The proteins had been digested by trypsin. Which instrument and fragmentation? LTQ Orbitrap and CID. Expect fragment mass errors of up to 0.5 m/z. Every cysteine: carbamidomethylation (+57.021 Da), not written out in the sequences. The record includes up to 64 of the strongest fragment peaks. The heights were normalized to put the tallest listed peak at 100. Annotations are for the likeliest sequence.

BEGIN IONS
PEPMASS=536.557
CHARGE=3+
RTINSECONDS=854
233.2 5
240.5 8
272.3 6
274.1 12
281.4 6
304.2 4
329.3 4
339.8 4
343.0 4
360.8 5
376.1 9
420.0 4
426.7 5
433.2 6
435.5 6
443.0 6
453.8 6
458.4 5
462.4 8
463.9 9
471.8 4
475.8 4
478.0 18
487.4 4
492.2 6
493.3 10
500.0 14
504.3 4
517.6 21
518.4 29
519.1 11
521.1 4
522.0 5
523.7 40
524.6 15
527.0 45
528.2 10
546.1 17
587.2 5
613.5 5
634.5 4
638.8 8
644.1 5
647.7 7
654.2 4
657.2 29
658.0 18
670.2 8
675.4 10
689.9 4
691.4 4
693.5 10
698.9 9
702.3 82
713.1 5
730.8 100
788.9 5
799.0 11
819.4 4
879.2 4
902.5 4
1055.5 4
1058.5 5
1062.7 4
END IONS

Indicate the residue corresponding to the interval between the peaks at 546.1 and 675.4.
The gap equals 129.3 and corresponds to glutamate (E), which has a residue mass of 129.0.

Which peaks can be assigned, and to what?
546.1	y4
657.2	y5-H2O
675.4	y5
693.5	y11-H2O++
702.3	y11++
730.8	y12++
819.4	b7
902.5	y7

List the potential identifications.
1) FGGCM[Oxidation]HINEPNCR	very high

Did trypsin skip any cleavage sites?
It has none.

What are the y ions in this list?
y4, y5, y7, y11 and y12.